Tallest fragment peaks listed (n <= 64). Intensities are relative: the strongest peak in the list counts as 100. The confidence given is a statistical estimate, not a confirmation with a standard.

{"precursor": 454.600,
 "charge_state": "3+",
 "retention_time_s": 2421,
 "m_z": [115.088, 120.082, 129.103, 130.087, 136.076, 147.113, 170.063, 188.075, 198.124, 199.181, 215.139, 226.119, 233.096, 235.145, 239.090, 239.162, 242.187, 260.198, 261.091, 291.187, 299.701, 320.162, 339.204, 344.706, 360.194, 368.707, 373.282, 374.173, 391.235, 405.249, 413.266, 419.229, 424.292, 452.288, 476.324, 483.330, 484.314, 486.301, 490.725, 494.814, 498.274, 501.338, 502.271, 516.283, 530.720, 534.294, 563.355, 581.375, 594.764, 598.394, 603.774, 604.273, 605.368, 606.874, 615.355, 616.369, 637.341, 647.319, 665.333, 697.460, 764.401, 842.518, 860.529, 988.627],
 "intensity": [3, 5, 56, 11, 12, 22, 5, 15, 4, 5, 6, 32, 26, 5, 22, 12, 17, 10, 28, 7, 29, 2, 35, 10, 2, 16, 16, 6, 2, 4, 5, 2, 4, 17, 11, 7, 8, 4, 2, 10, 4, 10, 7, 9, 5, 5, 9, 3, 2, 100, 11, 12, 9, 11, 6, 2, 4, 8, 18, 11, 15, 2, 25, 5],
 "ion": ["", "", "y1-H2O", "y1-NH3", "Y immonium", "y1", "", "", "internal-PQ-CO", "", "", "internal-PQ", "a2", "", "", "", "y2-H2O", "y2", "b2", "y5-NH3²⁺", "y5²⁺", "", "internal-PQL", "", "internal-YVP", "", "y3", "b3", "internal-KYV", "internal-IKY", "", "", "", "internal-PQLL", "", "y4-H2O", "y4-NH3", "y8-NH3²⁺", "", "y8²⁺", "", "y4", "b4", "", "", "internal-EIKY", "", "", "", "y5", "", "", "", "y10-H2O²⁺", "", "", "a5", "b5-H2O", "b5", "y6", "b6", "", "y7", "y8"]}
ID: MEIKYVPQLLK
Confidence: 99%
Could also be: none
PTMs: none | Cleavages seen: 9 of 10

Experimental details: Source organism: Homo sapiens. The peptides come from proteins digested with trypsin. Fragmented by HCD.